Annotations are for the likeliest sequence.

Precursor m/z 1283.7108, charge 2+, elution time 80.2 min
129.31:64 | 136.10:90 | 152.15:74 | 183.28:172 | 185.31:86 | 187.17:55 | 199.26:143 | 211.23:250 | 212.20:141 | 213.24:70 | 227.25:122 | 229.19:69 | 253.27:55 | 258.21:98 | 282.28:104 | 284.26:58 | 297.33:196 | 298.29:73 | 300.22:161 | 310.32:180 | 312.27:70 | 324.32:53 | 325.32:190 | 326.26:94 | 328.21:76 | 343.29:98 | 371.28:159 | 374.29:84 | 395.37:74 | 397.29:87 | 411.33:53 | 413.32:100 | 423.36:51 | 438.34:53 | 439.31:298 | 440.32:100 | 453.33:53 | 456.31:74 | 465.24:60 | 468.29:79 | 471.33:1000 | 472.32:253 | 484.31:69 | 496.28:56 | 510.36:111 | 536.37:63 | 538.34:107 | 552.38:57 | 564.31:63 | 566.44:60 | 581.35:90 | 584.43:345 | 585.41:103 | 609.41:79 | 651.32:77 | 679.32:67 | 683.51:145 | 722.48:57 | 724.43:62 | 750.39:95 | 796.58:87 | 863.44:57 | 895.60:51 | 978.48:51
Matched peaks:
m/z 374.29: y4
m/z 471.33: y5
m/z 584.43: y6
m/z 683.51: y7
m/z 796.58: y8
m/z 895.60: y9
m/z 227.25: b2
m/z 298.29: b3
m/z 413.32: b4
m/z 484.31: b5
m/z 581.35: b6
m/z 300.22: y3-NH3
m/z 453.33: y5-H2O
m/z 566.44: y6-H2O
m/z 395.37: b4-H2O
m/z 199.26: a2
m/z 456.31: a5
m/z 136.10: Imm-Y
m/z 472.32: y5 13C
m/z 585.41: y6 13C
Suggested sequence: LLADAPLVEVADGEYDVIVLPGGIK - 90%
Mods: none; Formula: C118H192N26O37; Error: +5.0 ppm; Intensity explained: 43%; Bonds covered: 11 of 24; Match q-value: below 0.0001; Protein's organism: Escherichia coli; Observed mass: 2565.407 Da

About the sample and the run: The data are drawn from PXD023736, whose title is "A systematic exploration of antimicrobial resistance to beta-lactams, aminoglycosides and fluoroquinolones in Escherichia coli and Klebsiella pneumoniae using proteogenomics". Sample organism: Escherichia coli. Sample conditions: material: cell pellet; medium: Mueller-Hinton II broth; time: overnight culture. Digestion protease: trypsin. Acquired on Orbitrap Fusion Lumos with HCD. MS2 resolution: low (0.5 m/z tolerance).